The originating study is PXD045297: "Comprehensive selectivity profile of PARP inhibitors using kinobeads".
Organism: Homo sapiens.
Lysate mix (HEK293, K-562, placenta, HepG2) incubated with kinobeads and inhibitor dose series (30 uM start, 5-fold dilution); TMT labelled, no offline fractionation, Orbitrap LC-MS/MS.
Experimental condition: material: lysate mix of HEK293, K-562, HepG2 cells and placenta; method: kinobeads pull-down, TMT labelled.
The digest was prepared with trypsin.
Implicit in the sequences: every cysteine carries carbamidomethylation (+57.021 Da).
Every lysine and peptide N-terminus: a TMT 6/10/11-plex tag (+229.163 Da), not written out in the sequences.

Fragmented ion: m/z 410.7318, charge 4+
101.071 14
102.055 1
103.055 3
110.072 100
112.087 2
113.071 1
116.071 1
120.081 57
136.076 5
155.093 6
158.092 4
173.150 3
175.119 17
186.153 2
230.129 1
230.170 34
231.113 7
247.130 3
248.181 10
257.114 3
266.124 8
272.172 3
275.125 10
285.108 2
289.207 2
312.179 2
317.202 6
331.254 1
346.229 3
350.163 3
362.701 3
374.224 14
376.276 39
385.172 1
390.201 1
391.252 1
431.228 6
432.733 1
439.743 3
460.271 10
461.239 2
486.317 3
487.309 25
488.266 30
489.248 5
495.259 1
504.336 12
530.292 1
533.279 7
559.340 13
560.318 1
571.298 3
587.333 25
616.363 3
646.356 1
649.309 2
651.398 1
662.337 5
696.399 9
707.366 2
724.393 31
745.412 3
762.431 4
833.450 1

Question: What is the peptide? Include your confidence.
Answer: SGNVHHQFQK (prob. 0.99)

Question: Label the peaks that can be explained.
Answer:
110.072 → imm(H)
120.081 → imm(F)
376.276 → y_1
230.170 → intact tag
724.393 → b_5
488.266 → b_3
487.309 → y_2-NH3
587.333 → b_4
101.071 → imm(Q)
374.224 → b_2
559.340 → a_4
504.336 → y_2
460.271 → a_3
275.125 → internal HH
696.399 → a_5
266.124 → internal HQ
431.228 → b_6²⁺
317.202 → b_1
762.431 → y_4-NH3
247.130 → internal HH-CO
346.229 → a_2
362.701 → b_5²⁺
289.207 → a_1
707.366 → b_5-NH3
495.259 → b_7²⁺
651.398 → y_3